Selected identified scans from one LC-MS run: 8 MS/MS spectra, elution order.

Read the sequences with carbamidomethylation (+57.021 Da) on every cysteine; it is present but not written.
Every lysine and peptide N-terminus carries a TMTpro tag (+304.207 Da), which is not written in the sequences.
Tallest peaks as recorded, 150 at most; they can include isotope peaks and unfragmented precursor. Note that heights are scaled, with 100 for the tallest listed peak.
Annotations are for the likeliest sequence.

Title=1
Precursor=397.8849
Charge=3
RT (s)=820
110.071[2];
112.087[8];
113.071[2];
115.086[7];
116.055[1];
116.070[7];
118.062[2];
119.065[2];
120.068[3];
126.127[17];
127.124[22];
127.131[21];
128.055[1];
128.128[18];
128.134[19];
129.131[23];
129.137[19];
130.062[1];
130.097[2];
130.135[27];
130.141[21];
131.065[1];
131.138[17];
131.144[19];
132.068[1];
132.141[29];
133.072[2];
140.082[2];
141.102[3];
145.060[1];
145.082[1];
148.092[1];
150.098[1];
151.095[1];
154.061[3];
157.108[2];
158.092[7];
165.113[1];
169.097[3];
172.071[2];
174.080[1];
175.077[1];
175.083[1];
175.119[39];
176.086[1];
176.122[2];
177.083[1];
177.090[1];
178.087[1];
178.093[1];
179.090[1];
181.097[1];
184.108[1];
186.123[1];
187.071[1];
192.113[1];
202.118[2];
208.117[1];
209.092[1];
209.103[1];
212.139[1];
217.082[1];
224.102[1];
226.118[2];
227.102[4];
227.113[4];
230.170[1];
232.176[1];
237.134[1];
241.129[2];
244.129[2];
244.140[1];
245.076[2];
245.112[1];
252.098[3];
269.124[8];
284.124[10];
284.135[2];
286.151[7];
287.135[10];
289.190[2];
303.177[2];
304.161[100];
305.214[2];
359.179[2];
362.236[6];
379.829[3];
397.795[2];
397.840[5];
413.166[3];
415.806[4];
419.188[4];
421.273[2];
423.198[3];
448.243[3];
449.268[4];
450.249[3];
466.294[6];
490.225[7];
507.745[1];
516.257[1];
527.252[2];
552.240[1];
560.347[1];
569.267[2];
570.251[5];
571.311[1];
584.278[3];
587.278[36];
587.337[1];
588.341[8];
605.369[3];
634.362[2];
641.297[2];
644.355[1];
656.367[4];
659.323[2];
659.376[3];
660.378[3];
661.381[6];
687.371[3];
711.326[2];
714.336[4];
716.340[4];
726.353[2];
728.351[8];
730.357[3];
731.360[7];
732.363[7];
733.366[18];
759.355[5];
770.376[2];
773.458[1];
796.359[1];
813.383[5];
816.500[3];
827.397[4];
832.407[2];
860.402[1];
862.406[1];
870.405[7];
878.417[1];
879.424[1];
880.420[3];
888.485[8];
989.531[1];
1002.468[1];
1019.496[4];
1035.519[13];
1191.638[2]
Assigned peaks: 175.119 -> y1 +R, 304.161 -> y2 +E, 419.188 -> y3 +D, 490.225 -> y4 +A, 587.278 -> y5 +P, 362.236 -> b1 +G, 449.268 -> b2 +S, 605.369 -> b3 +R, 773.458 -> b5 +PA, 888.485 -> b6 +D, 157.108 -> y1-H2O, 158.092 -> y1-NH3, 286.151 -> y2-H2O, 287.135 -> y2-NH3, 569.267 -> y5-H2O, 570.251 -> y5-NH3, 726.353 -> y6-NH3, 813.383 -> y7-NH3, 588.341 -> b3-NH3, 421.273 -> a2, 1191.638 -> parent, 141.102 -> int. PA-CO, 169.097 -> int. PA, 187.071 -> int. AD, 217.082 -> int. DE-CO, 244.140 -> int. SR, 245.076 -> int. DE, 284.124 -> int. PAD, 413.166 -> int. PADE, 112.087 -> imm R-NH3, 305.214 -> intact tag, 126.127 -> tag reporter, 127.124 -> tag reporter, 127.131 -> tag reporter, 128.128 -> tag reporter, 128.134 -> tag reporter, 129.131 -> tag reporter, 129.137 -> tag reporter, 130.135 -> tag reporter, 130.141 -> tag reporter, 131.138 -> tag reporter, 131.144 -> tag reporter, 132.141 -> tag reporter, 176.122 -> y1 M+1
ID: GSRPADER
Estimated confidence: very high, 99%
Close rivals: none in contention
Bonds covered: 7 of 7
Measured neutral mass: 1190.633 Da

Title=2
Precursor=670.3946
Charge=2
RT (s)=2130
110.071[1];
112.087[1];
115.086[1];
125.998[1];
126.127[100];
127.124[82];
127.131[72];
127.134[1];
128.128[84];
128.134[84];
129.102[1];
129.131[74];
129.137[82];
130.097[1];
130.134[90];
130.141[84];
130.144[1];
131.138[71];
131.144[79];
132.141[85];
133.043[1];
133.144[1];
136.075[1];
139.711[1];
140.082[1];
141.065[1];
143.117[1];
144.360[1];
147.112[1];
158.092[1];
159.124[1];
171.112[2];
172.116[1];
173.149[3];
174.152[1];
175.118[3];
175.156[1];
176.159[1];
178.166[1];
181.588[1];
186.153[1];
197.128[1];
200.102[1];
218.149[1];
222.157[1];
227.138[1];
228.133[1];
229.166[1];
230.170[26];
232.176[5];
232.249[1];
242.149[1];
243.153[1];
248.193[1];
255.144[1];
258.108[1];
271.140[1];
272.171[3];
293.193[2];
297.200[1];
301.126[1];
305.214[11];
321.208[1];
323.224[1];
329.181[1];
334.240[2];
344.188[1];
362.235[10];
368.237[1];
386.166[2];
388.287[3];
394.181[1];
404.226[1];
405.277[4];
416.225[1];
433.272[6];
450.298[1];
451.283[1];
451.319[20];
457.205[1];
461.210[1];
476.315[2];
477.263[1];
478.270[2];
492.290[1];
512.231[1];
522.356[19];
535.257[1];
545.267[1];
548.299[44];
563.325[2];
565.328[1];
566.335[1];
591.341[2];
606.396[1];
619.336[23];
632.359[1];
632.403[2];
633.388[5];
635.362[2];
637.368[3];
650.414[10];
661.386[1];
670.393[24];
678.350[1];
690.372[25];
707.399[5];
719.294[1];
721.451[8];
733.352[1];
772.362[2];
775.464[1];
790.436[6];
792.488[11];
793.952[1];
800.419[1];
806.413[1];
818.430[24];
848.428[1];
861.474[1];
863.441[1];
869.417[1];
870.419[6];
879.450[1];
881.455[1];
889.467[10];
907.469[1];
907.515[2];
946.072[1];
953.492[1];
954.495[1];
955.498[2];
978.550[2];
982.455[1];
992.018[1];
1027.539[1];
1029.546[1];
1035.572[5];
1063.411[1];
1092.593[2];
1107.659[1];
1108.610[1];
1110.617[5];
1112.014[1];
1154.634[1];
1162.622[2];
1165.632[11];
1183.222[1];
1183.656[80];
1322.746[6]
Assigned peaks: 451.319 -> y1 +K, 522.356 -> y2 +A, 650.414 -> y3 +Q, 721.451 -> y4 +A, 792.488 -> y5 +A, 907.515 -> y6 +D, 978.550 -> y7 +A, 362.235 -> b1 +G, 433.272 -> b2 +A, 548.299 -> b3 +D, 619.336 -> b4 +A, 690.372 -> b5 +A, 818.430 -> b6 +Q, 889.467 -> b7 +A, 632.403 -> y3-H2O, 633.388 -> y3-NH3, 775.464 -> y5-NH3, 800.419 -> b6-H2O, 334.240 -> a1, 405.277 -> a2, 591.341 -> a4, 790.436 -> a6, 861.474 -> a7, 661.386 -> parent-H2O++, 670.393 -> parent++, 200.102 -> int. AQ, 258.108 -> int. ADA, 271.140 -> int. AAQ, 386.166 -> int. DAAQ, 305.214 -> intact tag, 126.127 -> tag reporter, 127.124 -> tag reporter, 127.131 -> tag reporter, 127.134 -> tag reporter, 128.128 -> tag reporter, 128.134 -> tag reporter, 129.131 -> tag reporter, 129.137 -> tag reporter, 130.134 -> tag reporter, 130.141 -> tag reporter, 130.144 -> tag reporter, 131.138 -> tag reporter, 131.144 -> tag reporter, 132.141 -> tag reporter, 133.144 -> tag reporter
ID: GADAAQAK
Estimated confidence: very high, 99%
Close rivals: none in contention
Bonds covered: 7 of 7
Measured neutral mass: 1338.775 Da

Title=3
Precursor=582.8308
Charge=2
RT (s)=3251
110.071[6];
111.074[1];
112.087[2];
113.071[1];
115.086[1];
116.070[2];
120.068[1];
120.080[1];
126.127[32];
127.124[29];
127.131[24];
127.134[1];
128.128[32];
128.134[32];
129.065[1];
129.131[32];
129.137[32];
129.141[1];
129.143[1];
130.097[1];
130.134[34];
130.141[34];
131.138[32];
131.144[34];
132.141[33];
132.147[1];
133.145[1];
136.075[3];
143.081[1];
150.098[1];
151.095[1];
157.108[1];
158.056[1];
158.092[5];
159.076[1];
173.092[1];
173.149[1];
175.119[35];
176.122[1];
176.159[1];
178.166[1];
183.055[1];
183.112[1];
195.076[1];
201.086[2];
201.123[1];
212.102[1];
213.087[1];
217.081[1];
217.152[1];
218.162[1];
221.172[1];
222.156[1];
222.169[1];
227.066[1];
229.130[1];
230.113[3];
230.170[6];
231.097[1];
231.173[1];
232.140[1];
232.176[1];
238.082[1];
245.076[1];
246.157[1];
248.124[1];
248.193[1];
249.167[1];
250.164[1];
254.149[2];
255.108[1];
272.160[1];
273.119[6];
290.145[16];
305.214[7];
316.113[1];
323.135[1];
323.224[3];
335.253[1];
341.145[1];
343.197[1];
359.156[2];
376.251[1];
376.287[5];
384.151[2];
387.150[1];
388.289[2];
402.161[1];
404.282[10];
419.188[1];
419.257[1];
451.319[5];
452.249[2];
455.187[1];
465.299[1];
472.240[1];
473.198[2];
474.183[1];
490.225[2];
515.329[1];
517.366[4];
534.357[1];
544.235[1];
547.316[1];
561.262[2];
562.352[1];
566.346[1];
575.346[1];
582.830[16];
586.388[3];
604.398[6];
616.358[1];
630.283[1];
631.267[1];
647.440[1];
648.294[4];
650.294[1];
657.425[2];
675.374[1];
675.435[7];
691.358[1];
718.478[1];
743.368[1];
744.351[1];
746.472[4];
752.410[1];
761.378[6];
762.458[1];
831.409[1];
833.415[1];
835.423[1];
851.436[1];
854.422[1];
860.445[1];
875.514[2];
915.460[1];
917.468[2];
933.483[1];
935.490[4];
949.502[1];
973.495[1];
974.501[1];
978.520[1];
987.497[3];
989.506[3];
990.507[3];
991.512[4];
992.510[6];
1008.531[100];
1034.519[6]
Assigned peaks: 175.119 -> y1 +R, 290.145 -> y2 +D, 419.188 -> y3 +E, 490.225 -> y4 +A, 561.262 -> y5 +A, 648.294 -> y6 +S, 761.378 -> y7 +L, 404.282 -> b1 +V, 517.366 -> b2 +L, 604.398 -> b3 +S, 675.435 -> b4 +A, 746.472 -> b5 +A, 875.514 -> b6 +E, 157.108 -> y1-H2O, 158.092 -> y1-NH3, 273.119 -> y2-NH3, 402.161 -> y3-NH3, 473.198 -> y4-NH3, 544.235 -> y5-NH3, 630.283 -> y6-H2O, 631.267 -> y6-NH3, 743.368 -> y7-H2O, 744.351 -> y7-NH3, 586.388 -> b3-H2O, 657.425 -> b4-H2O, 376.287 -> a1, 647.440 -> a4, 718.478 -> a5, 582.830 -> parent++, 212.102 -> int. SAA-H2O, 230.113 -> int. SAA, 254.149 -> int. LSA-H2O, 272.160 -> int. LSA, 316.113 -> int. AED, 343.197 -> int. LSAA, 359.156 -> int. SAAE, 387.150 -> int. AAED, 112.087 -> imm R-NH3, 305.214 -> intact tag, 126.127 -> tag reporter, 127.124 -> tag reporter, 127.131 -> tag reporter, 127.134 -> tag reporter, 128.128 -> tag reporter, 128.134 -> tag reporter, 129.131 -> tag reporter, 129.137 -> tag reporter, 129.141 -> tag reporter, 129.143 -> tag reporter, 130.134 -> tag reporter, 130.141 -> tag reporter, 131.138 -> tag reporter, 131.144 -> tag reporter, 132.141 -> tag reporter, 132.147 -> tag reporter, 133.145 -> tag reporter, 176.122 -> y1 M+1
ID: VLSAAEDR
Estimated confidence: very high, 99%
Close rivals: none in contention
Bonds covered: 7 of 7
Measured neutral mass: 1163.647 Da

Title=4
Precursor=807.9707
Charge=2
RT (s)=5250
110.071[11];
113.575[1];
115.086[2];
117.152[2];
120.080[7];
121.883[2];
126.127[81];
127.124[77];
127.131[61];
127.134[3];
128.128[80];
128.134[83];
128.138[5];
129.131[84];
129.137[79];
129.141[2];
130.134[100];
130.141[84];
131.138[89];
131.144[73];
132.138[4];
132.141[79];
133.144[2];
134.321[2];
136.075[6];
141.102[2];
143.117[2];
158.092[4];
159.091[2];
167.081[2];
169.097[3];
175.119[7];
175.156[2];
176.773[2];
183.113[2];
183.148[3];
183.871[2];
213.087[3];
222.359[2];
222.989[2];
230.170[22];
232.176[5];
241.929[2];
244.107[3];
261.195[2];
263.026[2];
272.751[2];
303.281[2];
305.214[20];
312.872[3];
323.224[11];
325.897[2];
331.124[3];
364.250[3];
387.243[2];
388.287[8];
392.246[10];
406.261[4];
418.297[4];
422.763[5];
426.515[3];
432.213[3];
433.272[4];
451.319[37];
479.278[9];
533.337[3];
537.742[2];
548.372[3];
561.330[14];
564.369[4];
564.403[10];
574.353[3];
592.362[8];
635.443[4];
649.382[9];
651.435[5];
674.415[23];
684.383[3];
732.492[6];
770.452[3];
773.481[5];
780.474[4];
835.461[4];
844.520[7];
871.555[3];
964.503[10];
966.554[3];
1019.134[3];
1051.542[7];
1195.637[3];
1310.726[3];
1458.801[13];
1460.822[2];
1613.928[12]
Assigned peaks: 451.319 -> y1 +K, 564.403 -> y2 +L, 651.435 -> y3 +S, 780.474 -> y4 +E, 966.554 -> y5 +W, 392.246 -> b1 +S, 479.278 -> b2 +S, 592.362 -> b3 +L, 649.382 -> b4 +G, 835.461 -> b5 +W, 964.503 -> b6 +E, 1051.542 -> b7 +S, 574.353 -> b3-H2O, 364.250 -> a1, 564.369 -> a3, 159.091 -> imm W, 305.214 -> intact tag, 126.127 -> tag reporter, 127.124 -> tag reporter, 127.131 -> tag reporter, 127.134 -> tag reporter, 128.128 -> tag reporter, 128.134 -> tag reporter, 128.138 -> tag reporter, 129.131 -> tag reporter, 129.137 -> tag reporter, 129.141 -> tag reporter, 130.134 -> tag reporter, 130.141 -> tag reporter, 131.138 -> tag reporter, 131.144 -> tag reporter, 132.138 -> tag reporter, 132.141 -> tag reporter, 133.144 -> tag reporter
ID: SSLGWESLK
Estimated confidence: very high, 99%
Close rivals: none in contention
Bonds covered: 8 of 8
Measured neutral mass: 1613.927 Da

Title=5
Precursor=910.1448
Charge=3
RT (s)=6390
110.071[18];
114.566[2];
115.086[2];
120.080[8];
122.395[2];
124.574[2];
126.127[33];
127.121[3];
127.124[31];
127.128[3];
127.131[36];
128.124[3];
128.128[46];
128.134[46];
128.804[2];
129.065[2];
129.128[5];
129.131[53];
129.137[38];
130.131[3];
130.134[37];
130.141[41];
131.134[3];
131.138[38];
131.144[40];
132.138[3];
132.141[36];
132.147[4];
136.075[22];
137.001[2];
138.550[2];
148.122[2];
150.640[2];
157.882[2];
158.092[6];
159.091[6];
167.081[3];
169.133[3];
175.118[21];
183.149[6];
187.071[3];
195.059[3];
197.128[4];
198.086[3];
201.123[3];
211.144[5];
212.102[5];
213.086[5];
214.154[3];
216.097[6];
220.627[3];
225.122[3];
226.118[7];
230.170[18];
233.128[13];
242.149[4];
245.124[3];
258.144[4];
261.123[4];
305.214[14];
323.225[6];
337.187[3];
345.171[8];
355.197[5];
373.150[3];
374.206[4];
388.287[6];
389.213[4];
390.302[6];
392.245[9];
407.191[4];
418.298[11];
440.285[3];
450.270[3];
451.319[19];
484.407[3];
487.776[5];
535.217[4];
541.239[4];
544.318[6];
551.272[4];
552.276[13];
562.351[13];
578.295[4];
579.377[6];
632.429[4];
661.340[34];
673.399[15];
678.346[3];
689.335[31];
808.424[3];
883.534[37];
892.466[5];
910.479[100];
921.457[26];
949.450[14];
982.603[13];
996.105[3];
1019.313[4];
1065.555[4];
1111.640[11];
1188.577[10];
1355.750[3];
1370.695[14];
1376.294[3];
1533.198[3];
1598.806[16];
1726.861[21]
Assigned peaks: 175.118 -> y1 +R, 673.399 -> y6, 883.534 -> y8 +PI, 982.603 -> y9 +V, 1111.640 -> y10 +E, 392.245 -> b1 +S, 552.276 -> b2 +C, 689.335 -> b3 +H, 345.171 -> b3++, 949.450 -> b5 +PY, 158.092 -> y1-NH3, 551.272 -> b7-H2O++, 1188.577 -> b8-H2O, 661.340 -> a3, 921.457 -> a5, 129.065 -> int. AG, 169.133 -> int. VP-CO, 183.149 -> int. PI-CO, 197.128 -> int. VP, 201.123 -> int. SL, 211.144 -> int. PI, 214.154 -> int. IQ-CO, 226.118 -> int. PAG, 233.128 -> int. PY-CO, 242.149 -> int. IQ, 258.144 -> int. LGS, 261.123 -> int. PY, 355.197 -> int. LGSP, 373.150 -> int. GWE, 374.206 -> int. PYL, 541.239 -> int. PAGWE, 110.071 -> imm H, 136.075 -> imm Y, 159.091 -> imm W, 305.214 -> intact tag, 126.127 -> tag reporter, 127.121 -> tag reporter, 127.124 -> tag reporter, 127.128 -> tag reporter, 127.131 -> tag reporter, 128.124 -> tag reporter, 128.128 -> tag reporter, 128.134 -> tag reporter, 129.128 -> tag reporter, 129.131 -> tag reporter, 129.137 -> tag reporter, 130.131 -> tag reporter, 130.134 -> tag reporter, 130.141 -> tag reporter, 131.134 -> tag reporter, 131.138 -> tag reporter, 131.144 -> tag reporter, 132.138 -> tag reporter, 132.141 -> tag reporter, 132.147 -> tag reporter
ID: SCHPYLGSPAGWEVPIGSLIQR
Estimated confidence: high, 90%
Close rivals: none in contention
Bonds covered: 9 of 21
Measured neutral mass: 2727.413 Da

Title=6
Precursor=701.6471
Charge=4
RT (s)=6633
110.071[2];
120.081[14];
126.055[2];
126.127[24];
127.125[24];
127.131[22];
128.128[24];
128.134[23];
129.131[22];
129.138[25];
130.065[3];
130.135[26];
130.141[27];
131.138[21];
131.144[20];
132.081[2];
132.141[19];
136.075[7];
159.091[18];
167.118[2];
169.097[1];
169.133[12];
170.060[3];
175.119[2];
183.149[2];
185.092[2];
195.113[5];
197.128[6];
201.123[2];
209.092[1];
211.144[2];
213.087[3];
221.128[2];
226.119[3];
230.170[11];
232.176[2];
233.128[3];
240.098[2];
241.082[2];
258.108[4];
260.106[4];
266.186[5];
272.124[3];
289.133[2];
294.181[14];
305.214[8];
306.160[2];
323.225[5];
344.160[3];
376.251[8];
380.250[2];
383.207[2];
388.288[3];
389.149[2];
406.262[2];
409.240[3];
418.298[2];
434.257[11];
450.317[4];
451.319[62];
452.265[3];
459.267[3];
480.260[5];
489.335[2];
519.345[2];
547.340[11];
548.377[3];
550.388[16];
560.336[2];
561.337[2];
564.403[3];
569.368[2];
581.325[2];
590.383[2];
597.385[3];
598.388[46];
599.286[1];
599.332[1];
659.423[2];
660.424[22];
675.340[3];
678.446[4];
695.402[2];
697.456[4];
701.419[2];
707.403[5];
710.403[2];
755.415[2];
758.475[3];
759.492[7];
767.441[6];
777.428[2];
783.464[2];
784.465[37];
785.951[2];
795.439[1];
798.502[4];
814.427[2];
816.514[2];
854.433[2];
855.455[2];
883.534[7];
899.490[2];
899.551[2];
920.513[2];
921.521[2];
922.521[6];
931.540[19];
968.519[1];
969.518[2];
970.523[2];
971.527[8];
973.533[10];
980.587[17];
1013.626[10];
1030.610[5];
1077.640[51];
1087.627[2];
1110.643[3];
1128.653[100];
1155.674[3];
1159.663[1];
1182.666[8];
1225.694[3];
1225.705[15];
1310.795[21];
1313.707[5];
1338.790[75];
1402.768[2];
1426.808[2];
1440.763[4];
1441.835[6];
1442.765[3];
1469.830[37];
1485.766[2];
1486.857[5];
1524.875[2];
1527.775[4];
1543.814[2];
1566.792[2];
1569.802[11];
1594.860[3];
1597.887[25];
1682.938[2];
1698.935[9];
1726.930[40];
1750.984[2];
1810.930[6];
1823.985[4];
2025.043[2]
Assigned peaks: 451.319 -> y1 +K, 598.388 -> y2 +F, 784.465 -> y3 +W, 883.534 -> y4 +V, 980.587 -> y5 +P, 1077.640 -> y6 +P, 434.257 -> b1 +E, 581.325 -> b2 +F, 1013.626 -> b3 +K, 1128.653 -> b4 +D, 1225.705 -> b5 +P, 1338.790 -> b6 +L, 1469.830 -> b7 +M, 1597.887 -> b8 +Q, 1726.930 -> b9 +E, 1823.985 -> b10 +P, 767.441 -> y3-NH3, 1110.643 -> b4-H2O, 855.455 -> b9-NH3++, 406.262 -> a1, 1310.795 -> a6, 1441.835 -> a7, 1698.935 -> a9, 167.118 -> int. PP-CO, 169.133 -> int. PV-CO, 183.149 -> int. PL-CO, 185.092 -> int. DP-CO, 195.113 -> int. PP, 197.128 -> int. PV, 211.144 -> int. PL, 213.087 -> int. DP, 240.098 -> int. QE-H2O, 258.108 -> int. QE, 260.106 -> int. MQ, 294.181 -> int. PPV, 383.207 -> int. PVW, 389.149 -> int. MQE, 480.260 -> int. PPVW, 599.286 -> int. PLMQE, 695.402 -> int. FKD, 758.475 -> int. KDPL, 120.081 -> imm F, 159.091 -> imm W, 305.214 -> intact tag, 126.127 -> tag reporter, 127.125 -> tag reporter, 127.131 -> tag reporter, 128.128 -> tag reporter, 128.134 -> tag reporter, 129.131 -> tag reporter, 129.138 -> tag reporter, 130.135 -> tag reporter, 130.141 -> tag reporter, 131.138 -> tag reporter, 131.144 -> tag reporter, 132.141 -> tag reporter
ID: EFKDPLMQEPPVWFK
Estimated confidence: very high, 99%
Close rivals: none in contention
Bonds covered: 14 of 14
Measured neutral mass: 2802.559 Da

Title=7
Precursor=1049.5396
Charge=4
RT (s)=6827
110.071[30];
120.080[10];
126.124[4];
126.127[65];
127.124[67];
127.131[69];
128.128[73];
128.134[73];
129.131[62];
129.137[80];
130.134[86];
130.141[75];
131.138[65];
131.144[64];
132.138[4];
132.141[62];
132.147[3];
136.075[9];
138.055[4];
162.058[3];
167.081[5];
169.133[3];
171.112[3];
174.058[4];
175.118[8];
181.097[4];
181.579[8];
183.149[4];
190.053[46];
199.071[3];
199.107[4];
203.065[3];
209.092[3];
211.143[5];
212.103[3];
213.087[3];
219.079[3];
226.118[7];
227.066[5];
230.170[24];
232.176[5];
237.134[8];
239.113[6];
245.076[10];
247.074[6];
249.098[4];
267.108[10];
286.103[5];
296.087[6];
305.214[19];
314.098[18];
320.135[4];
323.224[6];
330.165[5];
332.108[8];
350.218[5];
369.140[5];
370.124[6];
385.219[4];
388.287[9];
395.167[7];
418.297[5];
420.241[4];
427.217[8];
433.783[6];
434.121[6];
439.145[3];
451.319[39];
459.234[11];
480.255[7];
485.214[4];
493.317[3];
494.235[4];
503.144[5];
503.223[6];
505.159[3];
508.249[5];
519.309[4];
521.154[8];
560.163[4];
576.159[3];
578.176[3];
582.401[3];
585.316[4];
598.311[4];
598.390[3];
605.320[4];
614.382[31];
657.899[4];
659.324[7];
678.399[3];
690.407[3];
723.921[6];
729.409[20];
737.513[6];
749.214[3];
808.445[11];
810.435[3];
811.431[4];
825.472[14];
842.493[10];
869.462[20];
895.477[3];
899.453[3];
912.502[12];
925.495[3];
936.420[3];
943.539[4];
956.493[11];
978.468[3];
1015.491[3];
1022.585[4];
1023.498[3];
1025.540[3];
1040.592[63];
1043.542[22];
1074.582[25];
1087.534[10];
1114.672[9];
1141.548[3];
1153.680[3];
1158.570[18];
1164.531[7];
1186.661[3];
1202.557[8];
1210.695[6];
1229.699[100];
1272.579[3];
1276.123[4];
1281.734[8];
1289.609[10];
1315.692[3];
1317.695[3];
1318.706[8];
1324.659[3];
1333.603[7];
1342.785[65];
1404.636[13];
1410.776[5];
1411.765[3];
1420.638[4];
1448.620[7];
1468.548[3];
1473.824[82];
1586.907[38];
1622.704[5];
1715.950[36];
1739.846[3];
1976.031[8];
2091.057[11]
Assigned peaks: 451.319 -> y1 +K, 614.382 -> y2 +Y, 729.409 -> y3 +D, 842.493 -> y4 +L, 943.539 -> y5 +T, 1040.592 -> y6 +P, 1153.680 -> y7 +I, 1210.695 -> y8 +G, 1281.734 -> y9 +A, 1410.776 -> y10 +E, 737.513 -> b1 +K, 433.783 -> b2++ +E, 1114.672 -> b4 +FT, 1229.699 -> b5 +D, 1342.785 -> b6 +L, 1473.824 -> b7 +M, 1586.907 -> b8 +I, 1715.950 -> b9 +E, 1976.031 -> b11 +ME, 2091.057 -> b12 +D, 1324.659 -> b17++, 825.472 -> y4-NH3, 1022.585 -> y6-H2O, 171.112 -> int. GI, 181.097 -> int. PT-H2O, 183.149 -> int. IP-CO, 199.107 -> int. PT, 211.143 -> int. IP, 227.066 -> int. ED-H2O, 237.134 -> int. VH, 239.113 -> int. HE-CO, 245.076 -> int. ED, 249.098 -> int. HE-H2O, 267.108 -> int. HE, 330.165 -> int. TDL, 395.167 -> int. HEAG, 427.217 -> int. PTLD, 505.159 -> int. EMED, 110.071 -> imm H, 120.080 -> imm F, 136.075 -> imm Y, 305.214 -> intact tag, 126.124 -> tag reporter, 126.127 -> tag reporter, 127.124 -> tag reporter, 127.131 -> tag reporter, 128.128 -> tag reporter, 128.134 -> tag reporter, 129.131 -> tag reporter, 129.137 -> tag reporter, 130.134 -> tag reporter, 130.141 -> tag reporter, 131.138 -> tag reporter, 131.144 -> tag reporter, 132.138 -> tag reporter, 132.141 -> tag reporter, 132.147 -> tag reporter
ID: KEFTDLMIEMEDQTNDVHEAGIPTLDYK
Estimated confidence: very high, 99%
Close rivals: none in contention
Bonds covered: 21 of 27
Measured neutral mass: 4194.129 Da

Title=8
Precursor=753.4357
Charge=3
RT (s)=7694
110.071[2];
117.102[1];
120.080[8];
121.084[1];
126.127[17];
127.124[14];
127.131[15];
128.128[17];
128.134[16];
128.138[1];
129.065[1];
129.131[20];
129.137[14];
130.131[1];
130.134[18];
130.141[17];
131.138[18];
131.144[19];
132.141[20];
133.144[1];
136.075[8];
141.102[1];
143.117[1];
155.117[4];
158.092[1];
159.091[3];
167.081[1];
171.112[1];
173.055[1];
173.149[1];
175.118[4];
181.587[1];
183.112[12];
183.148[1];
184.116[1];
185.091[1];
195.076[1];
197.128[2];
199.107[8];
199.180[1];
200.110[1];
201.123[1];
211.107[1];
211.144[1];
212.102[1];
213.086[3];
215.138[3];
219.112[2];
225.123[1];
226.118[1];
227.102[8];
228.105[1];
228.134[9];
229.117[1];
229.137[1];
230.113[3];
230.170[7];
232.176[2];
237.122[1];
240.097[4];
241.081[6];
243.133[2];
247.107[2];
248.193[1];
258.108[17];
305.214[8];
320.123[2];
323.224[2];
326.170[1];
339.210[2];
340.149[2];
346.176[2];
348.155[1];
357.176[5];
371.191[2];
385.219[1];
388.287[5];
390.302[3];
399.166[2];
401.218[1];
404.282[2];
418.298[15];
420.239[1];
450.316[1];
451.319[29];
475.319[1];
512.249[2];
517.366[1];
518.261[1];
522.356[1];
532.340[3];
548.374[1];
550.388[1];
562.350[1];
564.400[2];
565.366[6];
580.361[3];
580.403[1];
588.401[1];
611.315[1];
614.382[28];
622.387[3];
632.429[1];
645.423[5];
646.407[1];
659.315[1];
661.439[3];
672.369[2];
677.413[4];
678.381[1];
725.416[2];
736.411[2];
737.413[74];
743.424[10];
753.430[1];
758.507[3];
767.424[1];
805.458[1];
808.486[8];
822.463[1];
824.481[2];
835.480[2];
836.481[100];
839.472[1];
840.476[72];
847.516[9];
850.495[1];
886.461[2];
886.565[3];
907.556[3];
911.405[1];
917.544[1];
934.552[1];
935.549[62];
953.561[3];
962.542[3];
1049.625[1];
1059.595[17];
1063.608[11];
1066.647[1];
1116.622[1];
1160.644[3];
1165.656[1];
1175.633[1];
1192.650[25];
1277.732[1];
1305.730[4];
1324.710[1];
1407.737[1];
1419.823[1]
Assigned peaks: 451.319 -> y1 +K, 614.382 -> y2 +Y, 743.424 -> y3 +E, 840.476 -> y4 +P, 953.561 -> y5 +L, 1066.647 -> y6 +L, 418.298 -> b1 +L, 565.366 -> b2 +F, 622.387 -> b3 +G, 737.413 -> b4 +D, 836.481 -> b5 +V, 935.549 -> b6 +V, 1063.608 -> b7 +Q, 1192.650 -> b8 +E, 1305.730 -> b9 +L, 725.416 -> y3-H2O, 822.463 -> y4-H2O, 1049.625 -> y6-NH3, 917.544 -> b6-H2O, 1175.633 -> b8-NH3, 390.302 -> a1, 808.486 -> a5, 907.556 -> a6, 1277.732 -> a9, 753.430 -> parent+++, 173.055 -> int. GD, 183.148 -> int. LP-CO, 199.107 -> int. PE-CO, 211.144 -> int. LP, 215.138 -> int. EL-CO, 225.123 -> int. EL-H2O, 227.102 -> int. PE, 228.134 -> int. VQ, 230.113 -> int. QE-CO, 240.097 -> int. QE-H2O, 243.133 -> int. EL, 258.108 -> int. QE, 320.123 -> int. FGD, 357.176 -> int. VQE, 371.191 -> int. QEL, 120.080 -> imm F, 136.075 -> imm Y, 305.214 -> intact tag, 126.127 -> tag reporter, 127.124 -> tag reporter, 127.131 -> tag reporter, 128.128 -> tag reporter, 128.134 -> tag reporter, 128.138 -> tag reporter, 129.131 -> tag reporter, 129.137 -> tag reporter, 130.131 -> tag reporter, 130.134 -> tag reporter, 130.141 -> tag reporter, 131.138 -> tag reporter, 131.144 -> tag reporter, 132.141 -> tag reporter, 133.144 -> tag reporter, 121.084 -> imm F M+1, 200.110 -> int. PE-CO M+1, 228.105 -> int. PE M+1, 229.137 -> int. VQ M+1
ID: LFGDVVQELLPEYK
Estimated confidence: very high, 99%
Close rivals: none in contention
Bonds covered: 13 of 13
Measured neutral mass: 2257.285 Da

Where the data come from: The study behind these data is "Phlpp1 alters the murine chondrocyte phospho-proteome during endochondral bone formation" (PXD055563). Sample organism: Mus musculus. The sample: material: chondrocytes; extract: total protein (unenriched); fraction: 12. Protease: trypsin. The data come from Orbitrap Fusion Lumos.